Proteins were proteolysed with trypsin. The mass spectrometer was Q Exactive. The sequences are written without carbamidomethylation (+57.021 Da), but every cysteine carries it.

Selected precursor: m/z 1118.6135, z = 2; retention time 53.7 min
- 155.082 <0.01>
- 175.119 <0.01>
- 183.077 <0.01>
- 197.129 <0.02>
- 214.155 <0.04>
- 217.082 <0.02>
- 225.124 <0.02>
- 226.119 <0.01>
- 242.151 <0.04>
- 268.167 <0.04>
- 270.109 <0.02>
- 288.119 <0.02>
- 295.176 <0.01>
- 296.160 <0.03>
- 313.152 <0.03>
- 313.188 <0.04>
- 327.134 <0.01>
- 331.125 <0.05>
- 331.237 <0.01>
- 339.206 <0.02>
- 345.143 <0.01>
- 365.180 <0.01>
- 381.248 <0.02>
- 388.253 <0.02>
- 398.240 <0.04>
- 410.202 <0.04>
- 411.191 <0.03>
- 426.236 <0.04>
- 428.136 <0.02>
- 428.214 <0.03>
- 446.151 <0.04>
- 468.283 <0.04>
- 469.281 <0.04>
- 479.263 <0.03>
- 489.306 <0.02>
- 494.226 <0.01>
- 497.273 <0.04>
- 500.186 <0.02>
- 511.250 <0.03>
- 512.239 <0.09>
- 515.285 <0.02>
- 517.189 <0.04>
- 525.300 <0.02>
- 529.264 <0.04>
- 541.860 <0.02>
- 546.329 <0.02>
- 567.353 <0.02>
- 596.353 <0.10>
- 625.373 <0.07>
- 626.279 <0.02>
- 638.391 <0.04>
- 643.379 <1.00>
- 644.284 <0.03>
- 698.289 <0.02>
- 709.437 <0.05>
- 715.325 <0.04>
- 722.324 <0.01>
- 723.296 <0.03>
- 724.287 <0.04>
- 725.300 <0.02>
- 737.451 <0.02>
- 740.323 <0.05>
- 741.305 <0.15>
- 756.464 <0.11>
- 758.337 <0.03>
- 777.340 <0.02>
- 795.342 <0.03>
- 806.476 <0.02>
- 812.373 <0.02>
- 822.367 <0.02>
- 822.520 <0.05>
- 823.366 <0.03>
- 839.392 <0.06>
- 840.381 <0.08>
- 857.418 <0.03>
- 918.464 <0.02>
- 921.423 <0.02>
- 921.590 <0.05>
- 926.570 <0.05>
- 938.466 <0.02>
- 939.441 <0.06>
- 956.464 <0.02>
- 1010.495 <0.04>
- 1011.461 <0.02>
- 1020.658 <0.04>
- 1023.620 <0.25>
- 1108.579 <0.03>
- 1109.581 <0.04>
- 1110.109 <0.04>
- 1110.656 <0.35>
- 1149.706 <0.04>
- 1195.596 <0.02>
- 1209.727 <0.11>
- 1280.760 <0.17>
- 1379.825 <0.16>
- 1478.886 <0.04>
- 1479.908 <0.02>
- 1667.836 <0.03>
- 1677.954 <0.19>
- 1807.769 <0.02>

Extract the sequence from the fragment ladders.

The precursor appears at m/z 1118.6135 with charge 2+; its neutral mass is 2235.212 Da.

y series | from C-terminus | start H2O + H+ (19.018):
y 331.237: +312.219 = a mass that would fit R + R
y 388.253: +57.016 = G
y 489.306: +101.053 = T
y 546.329: +57.023 = G
y 643.379: +97.050 = P
y 756.464: +113.085 = L/I
y 926.570: +170.106 = a gap that could be A + V, or G + L/I
y 1023.620: +97.050 = P
y 1110.656: +87.036 = S
y 1209.727: +99.071 = V
y 1280.760: +71.033 = A
y 1379.825: +99.065 = V
y 1478.886: +99.061 = V
Gap from the last y ion to MH+: 757.33 = a gap, not read here

b ions read from the N-terminal end; the starting point is a proton (1.007):
b2 242.151: +241.144 = a gap that could be L/I + Q
b3 313.188: +71.037 = A
b4 428.214: +115.026 = D
b5 529.264: +101.050 = T
b7 758.337: +229.073 = a gap that could be D + N
b9 956.464: +198.127 = a mass that would fit V + V

Result: (241.144 Da)ADT(229.073 Da)VVAVSP(170.106 Da)LPGTG(312.219 Da), incomplete where a mass is shown. L = Leu or Ile.

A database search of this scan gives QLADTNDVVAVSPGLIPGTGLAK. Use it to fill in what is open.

The gap of 241.144 is QL, calculated 241.143.
The gap of 229.073 is ND, calculated 229.070.
The gap of 170.106 is GL, calculated 170.106.
The gap of 312.219 is LAK, calculated 312.216.
Calculated mass 2235.211 Da; observed 2235.212 Da.

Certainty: confident
Annotated peaks: 155.08 -> internal-PG | 214.16 -> a2 | 217.08 -> internal-DT | 225.12 -> b2-NH3 | 242.15 -> b2 | 268.17 -> internal-PGL | 270.11 -> internal-ADT-H2O | 288.12 -> internal-ADT | 295.18 -> b3-H2O | 296.16 -> b3-NH3 | 313.15 -> internal-PGTG | 313.19 -> b3 | 331.13 -> internal-DTN | 331.24 -> y3 | 381.25 -> internal-PGLI | 388.25 -> y4 | 410.20 -> b4-H2O | 411.19 -> b4-NH3 | 426.24 -> internal-PGTGL | 428.21 -> b4 | 446.15 -> internal-DTND | 489.31 -> y5 | 497.27 -> internal-PGTGLA | 511.25 -> b5-H2O | 512.24 -> b5-NH3 | 529.26 -> b5 | 546.33 -> y6 | 596.35 -> y13-H2O^2 | 625.37 -> y7-H2O | 626.28 -> b6-NH3 | 643.38 -> y7 | 740.32 -> b7-H2O | 741.31 -> b7-NH3 | 756.46 -> y8 | 758.34 -> b7 | 839.39 -> b8-H2O | 840.38 -> b8-NH3 | 926.57 -> y10 | 938.47 -> b9-H2O | 939.44 -> b9-NH3 | 956.46 -> b9 | 1010.50 -> b10-NH3 | 1023.62 -> y11 | 1108.58 -> b11-H2O | 1110.11 -> precursor-NH3^2 | 1110.66 -> y12 | 1195.60 -> b12-H2O | 1209.73 -> y13 | 1280.76 -> y14 | 1379.83 -> y15 | 1478.89 -> y16